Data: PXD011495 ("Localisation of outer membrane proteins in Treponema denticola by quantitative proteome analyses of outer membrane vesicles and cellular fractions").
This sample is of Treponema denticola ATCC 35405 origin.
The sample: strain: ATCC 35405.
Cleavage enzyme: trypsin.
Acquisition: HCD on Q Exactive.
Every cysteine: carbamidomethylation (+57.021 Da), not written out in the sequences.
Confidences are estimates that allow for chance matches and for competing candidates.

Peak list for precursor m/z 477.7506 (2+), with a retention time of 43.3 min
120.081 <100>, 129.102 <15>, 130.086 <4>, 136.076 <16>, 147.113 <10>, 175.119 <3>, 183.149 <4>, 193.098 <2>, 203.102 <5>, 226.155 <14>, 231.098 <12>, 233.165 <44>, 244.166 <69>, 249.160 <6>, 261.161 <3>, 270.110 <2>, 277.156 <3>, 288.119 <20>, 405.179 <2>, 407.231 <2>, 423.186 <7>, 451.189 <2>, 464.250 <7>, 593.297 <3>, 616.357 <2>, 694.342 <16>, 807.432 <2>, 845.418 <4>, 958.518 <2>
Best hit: FITEGYPK
Confidence in the match: 0.99
PTMs: none
Chemical formula: C46H67N9O13
Mass error: +0.9 ppm
Bonds covered: 7 of 7
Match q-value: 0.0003
Precursor neutral mass: 953.487 Da
Stretches of unproven order: none
Fragment ions:
120.081 <100> "F immonium", 129.102 <15> "y1-H2O", 130.086 <4> "y1-NH3", 136.076 <16> "Y immonium", 147.113 <10> "y1", 175.119 <3> "unassigned", 183.149 <4> "unassigned", 193.098 <2> "unassigned", 203.102 <5> "internal TE-CO", 226.155 <14> "y2-H2O", 231.098 <12> "internal TE", 233.165 <44> "a2", 244.166 <69> "y2", 249.160 <6> "unassigned", 261.161 <3> "b2", 270.110 <2> "internal TEG-H2O", 277.156 <3> "unassigned", 288.119 <20> "internal TEG", 405.179 <2> "unassigned", 407.231 <2> "y3", 423.186 <7> "unassigned", 451.189 <2> "unassigned", 464.250 <7> "y4", 593.297 <3> "y5", 616.357 <2> "unassigned", 694.342 <16> "y6", 807.432 <2> "y7", 845.418 <4> "unassigned", 958.518 <2> "unassigned"